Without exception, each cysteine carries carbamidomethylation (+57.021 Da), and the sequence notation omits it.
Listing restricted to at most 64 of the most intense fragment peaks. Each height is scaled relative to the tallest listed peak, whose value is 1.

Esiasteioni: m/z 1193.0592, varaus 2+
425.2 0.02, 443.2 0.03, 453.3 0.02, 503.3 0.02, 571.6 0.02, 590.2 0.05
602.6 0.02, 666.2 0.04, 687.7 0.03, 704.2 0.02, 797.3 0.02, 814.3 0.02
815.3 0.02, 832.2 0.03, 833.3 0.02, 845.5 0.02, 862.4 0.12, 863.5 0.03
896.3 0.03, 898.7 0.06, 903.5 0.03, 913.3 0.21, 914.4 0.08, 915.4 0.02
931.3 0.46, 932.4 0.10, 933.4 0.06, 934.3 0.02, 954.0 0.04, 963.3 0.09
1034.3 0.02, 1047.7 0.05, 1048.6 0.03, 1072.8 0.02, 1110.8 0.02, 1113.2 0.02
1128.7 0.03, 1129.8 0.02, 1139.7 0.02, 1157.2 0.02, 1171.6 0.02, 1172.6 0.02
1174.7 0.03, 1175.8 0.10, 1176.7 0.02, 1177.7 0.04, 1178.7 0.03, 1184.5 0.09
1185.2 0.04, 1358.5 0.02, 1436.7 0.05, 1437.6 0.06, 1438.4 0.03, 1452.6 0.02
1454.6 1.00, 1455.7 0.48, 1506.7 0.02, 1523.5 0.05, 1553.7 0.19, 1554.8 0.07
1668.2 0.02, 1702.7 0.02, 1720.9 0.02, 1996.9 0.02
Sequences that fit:
  [Ammonia-loss]-CTTDENKVPYFNAPVYLENK, probability 99%
Mods: ammonia loss on the N-terminus | Precursor mass error: +1.8 ppm | Matched intensity: 75% | Species: Homo sapiens
Explained peaks:
425.2 0.02 none, 443.2 0.03 none, 453.3 0.02 none, 503.3 0.02 none, 571.6 0.02 none, 590.2 0.05 b5
602.6 0.02 none, 666.2 0.04 y5, 687.7 0.03 none, 704.2 0.02 b6, 797.3 0.02 none, 814.3 0.02 b7-H2O
815.3 0.02 b7-NH3, 832.2 0.03 b7, 833.3 0.02 none, 845.5 0.02 none, 862.4 0.12 y7, 863.5 0.03 y7 M+1
896.3 0.03 none, 898.7 0.06 y15 2+, 903.5 0.03 none, 913.3 0.21 b8-H2O, 914.4 0.08 none, 915.4 0.02 none
931.3 0.46 b8, 932.4 0.10 b8 M+1, 933.4 0.06 y8, 934.3 0.02 y8 M+1, 954.0 0.04 y16-H2O 2+, 963.3 0.09 y16 2+
1034.3 0.02 none, 1047.7 0.05 none, 1048.6 0.03 none, 1072.8 0.02 none, 1110.8 0.02 none, 1113.2 0.02 none
1128.7 0.03 none, 1129.8 0.02 none, 1139.7 0.02 none, 1157.2 0.02 none, 1171.6 0.02 none, 1172.6 0.02 none
1174.7 0.03 none, 1175.8 0.10 none, 1176.7 0.02 none, 1177.7 0.04 none, 1178.7 0.03 none, 1184.5 0.09 none
1185.2 0.04 none, 1358.5 0.02 none, 1436.7 0.05 y12-H2O, 1437.6 0.06 y12-NH3, 1438.4 0.03 none, 1452.6 0.02 b12
1454.6 1.00 y12, 1455.7 0.48 y12 M+1, 1506.7 0.02 none, 1523.5 0.05 b13, 1553.7 0.19 y13, 1554.8 0.07 y13 M+1
1668.2 0.02 none, 1702.7 0.02 b15-NH3, 1720.9 0.02 none, 1996.9 0.02 none

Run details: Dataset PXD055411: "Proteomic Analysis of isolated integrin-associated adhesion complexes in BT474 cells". The biological material was derived from Homo sapiens. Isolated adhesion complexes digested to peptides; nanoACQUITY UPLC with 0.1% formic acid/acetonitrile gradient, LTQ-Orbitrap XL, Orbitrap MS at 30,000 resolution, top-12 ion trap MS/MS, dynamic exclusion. Conditions of this sample: strain: BT474; material: isolated integrin-associated adhesion complexes. The fragment scans are low resolution (about ±0.5 m/z).